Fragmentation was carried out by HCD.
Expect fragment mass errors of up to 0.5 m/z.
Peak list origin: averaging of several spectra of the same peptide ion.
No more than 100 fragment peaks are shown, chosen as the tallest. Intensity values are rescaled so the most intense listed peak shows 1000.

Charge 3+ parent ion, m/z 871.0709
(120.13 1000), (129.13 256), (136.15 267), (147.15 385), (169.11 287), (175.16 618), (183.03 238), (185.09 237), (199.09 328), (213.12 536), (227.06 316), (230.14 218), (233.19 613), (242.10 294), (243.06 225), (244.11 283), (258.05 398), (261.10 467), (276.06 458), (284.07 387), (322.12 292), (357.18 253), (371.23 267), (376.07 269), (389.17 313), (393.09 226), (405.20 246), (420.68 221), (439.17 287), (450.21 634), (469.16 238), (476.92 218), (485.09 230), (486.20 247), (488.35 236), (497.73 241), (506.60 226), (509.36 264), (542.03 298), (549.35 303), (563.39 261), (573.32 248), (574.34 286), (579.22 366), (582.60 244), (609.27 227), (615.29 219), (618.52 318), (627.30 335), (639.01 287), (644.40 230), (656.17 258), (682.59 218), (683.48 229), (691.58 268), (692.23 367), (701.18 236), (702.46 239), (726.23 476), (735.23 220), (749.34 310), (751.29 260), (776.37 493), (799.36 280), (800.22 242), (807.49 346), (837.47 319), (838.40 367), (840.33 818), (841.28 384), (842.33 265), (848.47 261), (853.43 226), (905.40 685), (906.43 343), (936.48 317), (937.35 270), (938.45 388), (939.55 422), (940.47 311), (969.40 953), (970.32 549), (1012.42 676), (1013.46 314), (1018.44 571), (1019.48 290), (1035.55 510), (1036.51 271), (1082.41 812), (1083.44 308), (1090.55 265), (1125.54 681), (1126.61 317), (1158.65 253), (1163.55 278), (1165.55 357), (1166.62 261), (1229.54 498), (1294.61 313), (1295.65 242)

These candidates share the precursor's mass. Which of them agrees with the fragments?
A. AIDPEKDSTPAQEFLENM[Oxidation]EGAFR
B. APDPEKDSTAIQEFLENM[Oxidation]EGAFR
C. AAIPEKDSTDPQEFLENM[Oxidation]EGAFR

Answer: B (APDPEKDSTAIQEFLENM[Oxidation]EGAFR).

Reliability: secure
Peak assignments: 120.13 imm(F), 169.11 b2, 175.16 y1, 284.07 b3, 322.12 y2, 393.09 y3, 420.68 b8^2+ or y7^2+, 450.21 y4, 563.39 b11^2+, 579.22 y5, 615.29 y10^2+, 627.30 b12^2+, 692.23 b13^2+, 726.23 y6, 840.33 y7 or b8, 969.40 y8, 970.32 y8 isotope, 1012.42 b10, 1013.46 b10 isotope, 1082.41 y9, 1083.44 y9 isotope, 1125.54 b11, 1126.61 b11 isotope, 1229.54 y10